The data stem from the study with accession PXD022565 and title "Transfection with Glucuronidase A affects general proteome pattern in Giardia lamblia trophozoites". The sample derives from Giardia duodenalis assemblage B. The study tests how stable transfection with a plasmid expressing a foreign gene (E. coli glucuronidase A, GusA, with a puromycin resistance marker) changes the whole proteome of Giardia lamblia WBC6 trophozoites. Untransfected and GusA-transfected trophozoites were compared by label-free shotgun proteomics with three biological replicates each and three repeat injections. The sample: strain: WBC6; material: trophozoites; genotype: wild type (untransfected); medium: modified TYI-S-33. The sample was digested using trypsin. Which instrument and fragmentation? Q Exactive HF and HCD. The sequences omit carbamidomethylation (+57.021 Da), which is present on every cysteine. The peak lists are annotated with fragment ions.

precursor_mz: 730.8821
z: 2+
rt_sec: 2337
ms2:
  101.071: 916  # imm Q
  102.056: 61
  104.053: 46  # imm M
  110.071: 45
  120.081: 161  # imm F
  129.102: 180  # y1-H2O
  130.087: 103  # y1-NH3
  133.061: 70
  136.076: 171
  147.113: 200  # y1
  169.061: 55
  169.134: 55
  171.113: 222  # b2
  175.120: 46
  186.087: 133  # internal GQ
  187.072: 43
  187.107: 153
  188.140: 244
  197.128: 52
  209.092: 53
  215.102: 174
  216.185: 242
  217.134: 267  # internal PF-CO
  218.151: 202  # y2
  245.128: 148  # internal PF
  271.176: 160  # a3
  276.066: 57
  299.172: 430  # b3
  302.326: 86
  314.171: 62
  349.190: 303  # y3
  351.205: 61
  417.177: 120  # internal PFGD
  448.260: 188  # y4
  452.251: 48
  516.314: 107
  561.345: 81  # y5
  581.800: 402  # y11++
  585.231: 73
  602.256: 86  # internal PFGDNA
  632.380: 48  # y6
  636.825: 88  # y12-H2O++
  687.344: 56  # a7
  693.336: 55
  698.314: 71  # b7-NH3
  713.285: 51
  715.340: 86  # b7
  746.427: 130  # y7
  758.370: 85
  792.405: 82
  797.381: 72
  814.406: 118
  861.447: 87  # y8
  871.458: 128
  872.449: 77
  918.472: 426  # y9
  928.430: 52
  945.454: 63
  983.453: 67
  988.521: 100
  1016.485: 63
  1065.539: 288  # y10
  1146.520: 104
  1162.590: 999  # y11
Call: IGQPFGDNALVMAK - near certain, 99%
Precursor error: +0.2 ppm
Explained intensity: 68%
Bond coverage: 12 of 13
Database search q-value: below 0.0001
Taxon: Giardia duodenalis
Residues whose order the peaks leave open: I1-G2